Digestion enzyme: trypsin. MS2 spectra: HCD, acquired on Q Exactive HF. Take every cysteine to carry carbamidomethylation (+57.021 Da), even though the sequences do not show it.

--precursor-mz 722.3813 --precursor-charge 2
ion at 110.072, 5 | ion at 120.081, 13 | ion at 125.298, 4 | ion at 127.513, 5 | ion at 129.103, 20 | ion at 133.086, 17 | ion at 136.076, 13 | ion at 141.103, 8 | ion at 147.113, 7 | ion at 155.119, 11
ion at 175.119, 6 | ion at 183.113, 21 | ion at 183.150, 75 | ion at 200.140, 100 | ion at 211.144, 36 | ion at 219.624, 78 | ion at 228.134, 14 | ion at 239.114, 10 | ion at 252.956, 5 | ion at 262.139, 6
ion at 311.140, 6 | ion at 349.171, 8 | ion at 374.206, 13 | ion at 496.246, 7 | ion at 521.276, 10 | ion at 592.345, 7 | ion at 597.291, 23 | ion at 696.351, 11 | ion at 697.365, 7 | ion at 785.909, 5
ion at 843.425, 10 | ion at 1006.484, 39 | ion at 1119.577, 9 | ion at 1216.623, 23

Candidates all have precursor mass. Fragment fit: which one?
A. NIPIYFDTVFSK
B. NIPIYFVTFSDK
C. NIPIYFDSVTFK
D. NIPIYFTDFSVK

B, NIPIYFVTFSDK. Count the b and y ions that match: 7 for A, 10 for B, 7 for C and 7 for D.

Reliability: confident, 99%
Ion assignments: 200.140 -> a2, 183.150 -> internal-IP-CO, 1006.484 -> y8, 211.144 -> internal-IP, 1216.623 -> y10, 597.291 -> y5, 129.103 -> y1-H2O, 228.134 -> b2, 136.076 -> imm(Y), 374.206 -> internal-PIY, 120.081 -> imm(F), 696.351 -> y6, 521.276 -> internal-PIYF, 843.425 -> y7, 1119.577 -> y9, 349.171 -> y3, 147.113 -> y1, 262.139 -> y2, 311.140 -> internal-YF